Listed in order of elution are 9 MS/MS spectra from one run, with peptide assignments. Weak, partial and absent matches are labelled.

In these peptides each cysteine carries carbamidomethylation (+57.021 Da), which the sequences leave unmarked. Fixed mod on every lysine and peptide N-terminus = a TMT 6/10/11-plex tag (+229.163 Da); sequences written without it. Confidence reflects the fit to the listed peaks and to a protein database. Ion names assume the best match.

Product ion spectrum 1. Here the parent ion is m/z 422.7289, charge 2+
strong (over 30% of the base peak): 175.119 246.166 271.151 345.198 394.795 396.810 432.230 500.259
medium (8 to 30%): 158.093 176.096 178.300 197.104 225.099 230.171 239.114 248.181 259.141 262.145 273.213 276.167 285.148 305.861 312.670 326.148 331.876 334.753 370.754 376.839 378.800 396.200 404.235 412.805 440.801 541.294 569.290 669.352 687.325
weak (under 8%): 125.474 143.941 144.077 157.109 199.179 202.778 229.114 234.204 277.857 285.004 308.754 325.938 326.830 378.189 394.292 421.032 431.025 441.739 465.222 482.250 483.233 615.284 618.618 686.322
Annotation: -
Likeliest peptide: none found

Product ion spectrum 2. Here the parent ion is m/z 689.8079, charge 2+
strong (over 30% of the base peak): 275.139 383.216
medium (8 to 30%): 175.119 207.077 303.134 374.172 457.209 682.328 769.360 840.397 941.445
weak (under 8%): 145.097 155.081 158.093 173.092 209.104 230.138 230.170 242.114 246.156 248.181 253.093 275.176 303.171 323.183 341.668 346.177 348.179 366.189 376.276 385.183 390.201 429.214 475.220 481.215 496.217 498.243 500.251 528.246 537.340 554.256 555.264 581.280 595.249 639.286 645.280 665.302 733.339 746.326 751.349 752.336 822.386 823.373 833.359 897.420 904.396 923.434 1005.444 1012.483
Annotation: -
Likeliest peptide: unassigned

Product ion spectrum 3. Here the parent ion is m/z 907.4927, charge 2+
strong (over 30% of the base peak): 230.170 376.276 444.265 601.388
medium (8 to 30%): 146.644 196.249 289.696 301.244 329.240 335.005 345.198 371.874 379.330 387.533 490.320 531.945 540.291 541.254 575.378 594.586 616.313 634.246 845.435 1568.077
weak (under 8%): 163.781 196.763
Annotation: -
Likeliest peptide: no confident match

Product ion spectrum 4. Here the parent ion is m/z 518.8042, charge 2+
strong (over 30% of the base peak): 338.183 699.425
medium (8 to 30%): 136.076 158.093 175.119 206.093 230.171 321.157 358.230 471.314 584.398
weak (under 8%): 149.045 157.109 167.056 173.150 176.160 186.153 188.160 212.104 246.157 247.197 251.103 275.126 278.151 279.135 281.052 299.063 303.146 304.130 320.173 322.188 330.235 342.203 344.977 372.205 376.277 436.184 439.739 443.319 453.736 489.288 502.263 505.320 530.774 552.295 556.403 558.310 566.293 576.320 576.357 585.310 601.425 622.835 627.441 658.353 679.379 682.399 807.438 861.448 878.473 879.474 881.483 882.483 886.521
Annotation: -
Likeliest peptide: no peptide assigned

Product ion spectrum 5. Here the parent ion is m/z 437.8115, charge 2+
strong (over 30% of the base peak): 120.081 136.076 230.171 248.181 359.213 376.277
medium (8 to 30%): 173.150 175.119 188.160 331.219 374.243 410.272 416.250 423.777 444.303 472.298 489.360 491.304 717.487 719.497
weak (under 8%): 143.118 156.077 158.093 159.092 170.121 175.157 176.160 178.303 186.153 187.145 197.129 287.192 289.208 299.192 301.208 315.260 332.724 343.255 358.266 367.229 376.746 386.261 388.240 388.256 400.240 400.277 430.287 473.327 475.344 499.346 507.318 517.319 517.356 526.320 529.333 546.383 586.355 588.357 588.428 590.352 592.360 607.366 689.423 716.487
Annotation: -
Likeliest peptide: none found

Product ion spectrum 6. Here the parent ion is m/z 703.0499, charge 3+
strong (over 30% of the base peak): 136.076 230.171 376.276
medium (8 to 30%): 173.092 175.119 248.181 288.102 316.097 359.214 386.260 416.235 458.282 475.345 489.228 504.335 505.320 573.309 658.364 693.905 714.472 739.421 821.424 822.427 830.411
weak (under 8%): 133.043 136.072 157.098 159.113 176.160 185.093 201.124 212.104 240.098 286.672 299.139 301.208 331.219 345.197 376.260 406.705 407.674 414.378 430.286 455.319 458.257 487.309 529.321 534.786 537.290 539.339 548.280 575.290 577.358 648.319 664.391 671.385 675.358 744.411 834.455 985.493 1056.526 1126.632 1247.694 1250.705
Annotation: -
Likeliest peptide: none found

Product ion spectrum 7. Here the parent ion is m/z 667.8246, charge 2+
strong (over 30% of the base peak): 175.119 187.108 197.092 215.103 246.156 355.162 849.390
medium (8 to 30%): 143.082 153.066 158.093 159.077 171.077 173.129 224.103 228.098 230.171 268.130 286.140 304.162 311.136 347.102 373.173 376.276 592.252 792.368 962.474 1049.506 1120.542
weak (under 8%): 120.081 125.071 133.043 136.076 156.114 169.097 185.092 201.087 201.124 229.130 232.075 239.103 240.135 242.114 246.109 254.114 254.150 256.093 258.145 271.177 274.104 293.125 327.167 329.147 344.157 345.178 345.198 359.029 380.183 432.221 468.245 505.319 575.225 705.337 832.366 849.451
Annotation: -
Likeliest peptide: unassigned

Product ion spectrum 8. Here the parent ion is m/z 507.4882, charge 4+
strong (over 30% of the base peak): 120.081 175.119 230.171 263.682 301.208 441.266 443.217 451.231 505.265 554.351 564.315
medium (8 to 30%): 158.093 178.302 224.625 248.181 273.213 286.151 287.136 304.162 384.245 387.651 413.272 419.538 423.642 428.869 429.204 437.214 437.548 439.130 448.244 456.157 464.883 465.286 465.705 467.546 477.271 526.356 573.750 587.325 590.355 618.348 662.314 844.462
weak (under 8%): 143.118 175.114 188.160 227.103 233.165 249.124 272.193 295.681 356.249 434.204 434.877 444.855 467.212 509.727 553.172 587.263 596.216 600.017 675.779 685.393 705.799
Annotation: -
Likeliest peptide: not identified

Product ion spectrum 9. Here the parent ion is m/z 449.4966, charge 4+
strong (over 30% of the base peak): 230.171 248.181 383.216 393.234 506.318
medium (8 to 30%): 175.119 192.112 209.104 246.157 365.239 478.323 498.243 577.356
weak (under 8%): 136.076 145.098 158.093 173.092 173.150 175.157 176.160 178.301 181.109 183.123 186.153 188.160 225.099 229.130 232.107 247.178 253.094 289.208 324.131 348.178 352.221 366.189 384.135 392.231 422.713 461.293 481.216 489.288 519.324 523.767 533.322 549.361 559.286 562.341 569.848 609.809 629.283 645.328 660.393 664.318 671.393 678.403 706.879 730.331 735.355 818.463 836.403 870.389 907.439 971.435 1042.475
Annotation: -
Likeliest peptide: unassigned

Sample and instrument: In terms of species, the sample is from Mus musculus. The enzyme used for digestion was trypsin. Mass spectrometer used: Orbitrap Fusion Lumos.